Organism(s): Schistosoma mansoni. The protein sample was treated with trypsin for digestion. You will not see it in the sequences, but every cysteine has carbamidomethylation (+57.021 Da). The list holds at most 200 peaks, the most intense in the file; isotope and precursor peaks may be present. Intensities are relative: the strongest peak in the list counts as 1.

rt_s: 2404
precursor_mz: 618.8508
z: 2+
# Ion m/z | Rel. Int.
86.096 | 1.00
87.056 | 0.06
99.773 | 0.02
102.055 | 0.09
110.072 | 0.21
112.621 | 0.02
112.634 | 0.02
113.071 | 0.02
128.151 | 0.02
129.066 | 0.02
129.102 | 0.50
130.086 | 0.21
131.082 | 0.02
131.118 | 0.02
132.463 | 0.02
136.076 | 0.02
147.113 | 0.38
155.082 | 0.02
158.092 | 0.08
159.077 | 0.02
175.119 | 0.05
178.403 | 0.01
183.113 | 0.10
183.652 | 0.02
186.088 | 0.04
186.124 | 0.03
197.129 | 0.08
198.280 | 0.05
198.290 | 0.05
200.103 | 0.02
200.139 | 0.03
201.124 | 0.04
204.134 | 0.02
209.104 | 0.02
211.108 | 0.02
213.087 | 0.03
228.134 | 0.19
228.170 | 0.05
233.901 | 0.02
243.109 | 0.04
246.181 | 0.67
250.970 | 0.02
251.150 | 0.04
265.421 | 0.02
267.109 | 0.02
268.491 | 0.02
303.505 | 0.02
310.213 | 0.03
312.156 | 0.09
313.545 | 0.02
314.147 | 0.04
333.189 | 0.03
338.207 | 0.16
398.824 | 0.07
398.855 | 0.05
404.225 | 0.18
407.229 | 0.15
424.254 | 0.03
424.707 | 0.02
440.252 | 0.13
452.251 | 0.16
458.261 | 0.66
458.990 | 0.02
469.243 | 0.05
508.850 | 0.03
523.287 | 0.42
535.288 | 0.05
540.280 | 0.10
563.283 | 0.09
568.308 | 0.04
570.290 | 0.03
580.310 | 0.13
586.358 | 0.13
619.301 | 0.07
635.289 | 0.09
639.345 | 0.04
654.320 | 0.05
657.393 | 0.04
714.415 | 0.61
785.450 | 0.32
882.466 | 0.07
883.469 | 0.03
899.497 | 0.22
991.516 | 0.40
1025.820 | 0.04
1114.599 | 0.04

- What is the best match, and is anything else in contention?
  [Gln->pyro-Glu]-QLLNAGAKPDVK (0.99)

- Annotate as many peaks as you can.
  y1 +K (147.113) | y2 +V (246.181) | y4 +PD (458.261) | y5 +K (586.358) | y6 +A (657.393) | y7 +G (714.415) | y8 +A (785.450) | y9 +N (899.497) | b3 +[Gln->pyro-Glu]-QLL (338.207) | b4 +N (452.251) | b5 +A (523.287) | b6 +G (580.310) | b10 (991.516) | y1-H2O (129.102) | y1-NH3 (130.086) | y2-H2O (228.170) | y4-H2O (440.252) | y9-NH3 (882.466) | b6-NH3 (563.283) | a2 (197.129) | a3 (310.213) | a4 (424.254) | int. AG (129.066) | int. NA-CO (158.092) | int. NA (186.088) | int. AGA (200.103) | int. AK (200.139) | int. PD (213.087) | int. LN (228.134) | int. NAG (243.109) | int. PDV (312.156) | int. NAGA (314.147) | imm L/I (86.096) | imm N (87.056) | y9-NH3 iso1 (883.469)

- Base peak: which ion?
  m/z 86.096 is assigned as imm L/I, that is, the immonium ion of leucine or isoleucine.